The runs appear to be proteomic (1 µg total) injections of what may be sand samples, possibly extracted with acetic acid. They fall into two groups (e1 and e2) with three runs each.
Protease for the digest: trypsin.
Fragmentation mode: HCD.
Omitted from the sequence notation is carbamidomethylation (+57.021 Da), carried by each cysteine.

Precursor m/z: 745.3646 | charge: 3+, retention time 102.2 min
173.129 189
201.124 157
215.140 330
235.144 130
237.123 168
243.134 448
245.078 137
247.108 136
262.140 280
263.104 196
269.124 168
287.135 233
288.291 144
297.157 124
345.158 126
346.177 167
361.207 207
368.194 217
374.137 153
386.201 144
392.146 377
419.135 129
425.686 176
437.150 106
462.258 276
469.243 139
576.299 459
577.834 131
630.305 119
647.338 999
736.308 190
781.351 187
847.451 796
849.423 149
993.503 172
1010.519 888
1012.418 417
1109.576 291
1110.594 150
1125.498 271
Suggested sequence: LEFDEFCALVYTVANTVDK
Reliability: 99%
Precursor mass error: +4.8 ppm | Bond coverage: 11 of 18 | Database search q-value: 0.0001 | Neutral mass: 2233.072 Da | Order taken from the database: L1-E2, F3-F6, C7-A8, T12-V13, D18-K19
Fragment assignments: y2 at 262.140 | y3 at 361.207 | y4 at 462.258 | y5 at 576.299 | y6 at 647.338 | y8 at 847.451 | y9 at 1010.519 | y10 at 1109.576 | b2 at 243.134 | b6 at 781.351 | b8 at 1012.418 | b9 at 1125.498 | y6-NH3 at 630.305 | y9-NH3 at 993.503 | a2 at 215.140 | internal-TV-CO at 173.129 | internal-TV at 201.124 | internal-DE at 245.078 | internal-FD at 263.104 | internal-ANT-H2O at 269.124 | internal-ANT at 287.135 | internal-CAL at 345.158 | internal-EFD-H2O at 374.137 | internal-EFD at 392.146 | internal-EFC at 437.150